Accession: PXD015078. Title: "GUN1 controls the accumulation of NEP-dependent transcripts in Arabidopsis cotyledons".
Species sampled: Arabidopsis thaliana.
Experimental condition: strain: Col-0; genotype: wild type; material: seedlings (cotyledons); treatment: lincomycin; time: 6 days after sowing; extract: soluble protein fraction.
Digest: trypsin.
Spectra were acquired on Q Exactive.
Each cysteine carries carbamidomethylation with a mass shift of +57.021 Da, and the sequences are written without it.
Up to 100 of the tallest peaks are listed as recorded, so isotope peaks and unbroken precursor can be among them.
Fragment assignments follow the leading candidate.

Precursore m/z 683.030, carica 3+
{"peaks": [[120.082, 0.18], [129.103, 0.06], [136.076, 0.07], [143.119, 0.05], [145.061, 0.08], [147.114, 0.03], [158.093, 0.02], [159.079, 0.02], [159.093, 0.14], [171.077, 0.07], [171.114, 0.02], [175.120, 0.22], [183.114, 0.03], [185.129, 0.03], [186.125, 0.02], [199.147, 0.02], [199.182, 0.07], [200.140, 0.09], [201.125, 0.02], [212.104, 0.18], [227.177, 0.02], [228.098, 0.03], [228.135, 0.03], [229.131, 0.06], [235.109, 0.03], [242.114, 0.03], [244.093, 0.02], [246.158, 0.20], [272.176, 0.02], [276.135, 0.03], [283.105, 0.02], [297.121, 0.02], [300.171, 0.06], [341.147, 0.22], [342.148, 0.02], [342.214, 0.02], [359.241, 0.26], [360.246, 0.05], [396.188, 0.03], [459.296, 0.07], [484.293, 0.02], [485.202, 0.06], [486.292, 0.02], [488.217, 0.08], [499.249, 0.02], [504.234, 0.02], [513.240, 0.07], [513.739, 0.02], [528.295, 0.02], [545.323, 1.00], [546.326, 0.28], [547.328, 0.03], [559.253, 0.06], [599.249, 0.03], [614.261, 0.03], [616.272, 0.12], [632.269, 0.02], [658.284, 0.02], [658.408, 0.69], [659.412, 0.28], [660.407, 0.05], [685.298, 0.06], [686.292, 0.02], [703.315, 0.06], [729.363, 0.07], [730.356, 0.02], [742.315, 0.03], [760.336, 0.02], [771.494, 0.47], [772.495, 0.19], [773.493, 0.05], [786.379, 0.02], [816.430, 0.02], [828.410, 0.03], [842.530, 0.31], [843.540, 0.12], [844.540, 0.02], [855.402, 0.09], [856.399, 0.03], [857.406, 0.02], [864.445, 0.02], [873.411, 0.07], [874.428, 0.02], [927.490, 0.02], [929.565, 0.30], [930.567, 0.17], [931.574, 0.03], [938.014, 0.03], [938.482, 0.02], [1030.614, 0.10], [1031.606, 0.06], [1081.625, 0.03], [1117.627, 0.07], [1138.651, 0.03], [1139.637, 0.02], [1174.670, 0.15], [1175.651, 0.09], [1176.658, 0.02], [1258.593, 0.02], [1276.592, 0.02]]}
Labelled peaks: y1+ at 175.120 | y2+ at 246.158 | y3+ at 359.241 | y4+ at 545.323 | y5+ at 658.408 | y6+ at 771.494 | y7+ at 842.530 | y8+ at 929.565 | y9+ at 1030.614 | y10+ at 1117.627 | y11+ at 1174.670 | b2+ at 145.061 | b3+ at 242.114 | b5+ at 485.202 | b6+ at 632.269 | b7+ at 703.315 | b8+ at 760.336 | b9+ at 873.411 | b14+ at 1276.592 | y1-NH3+ at 158.093 | y2-NH3+ at 229.131 | y3-NH3+ at 342.214 | y4-NH3+ at 528.295 | b6-H2O+ at 614.261 | b7-H2O+ at 685.298 | b7-NH3+ at 686.292 | b8-H2O+ at 742.315 | b9-H2O+ at 855.402 | b14-H2O+ at 1258.593 | internal GI-CO at 143.119 | internal SA at 159.079 | internal GI at 171.114 | internal AL at 185.129 | internal LL-CO at 199.182 | internal PN at 212.104 | internal LL at 227.177 | internal GIG at 228.135 | internal NE at 244.093 | internal LW-CO at 272.176 | internal FAG at 276.135 | internal LW at 300.171 | internal PNE at 341.147 | internal ALLW at 484.293 | internal PNEF at 488.217 | internal PNEFA at 559.253 | internal PNEFAG at 616.272 | F immonium at 120.082 | W immonium at 159.093 | internal PNE M+1 at 342.148 | y3+ M+1 at 360.246 | y4+ M+1 at 546.326 | y4+ M+2 at 547.328 | y5+ M+1 at 659.412 | y6+ M+1 at 772.495 | y6+ M+2 at 773.493 | y7+ M+1 at 843.540 | y7+ M+2 at 844.540 | b9-H2O+ M+1 at 856.399 | b9-H2O+ M+2 at 857.406 | y8+ M+1 at 930.567 | y8+ M+2 at 931.574
Likeliest peptide: GSPNEFAGIGSTSALLWLAR, 99%
Modifications: none
Matched intensity: 84%
Bonds covered: 17 of 19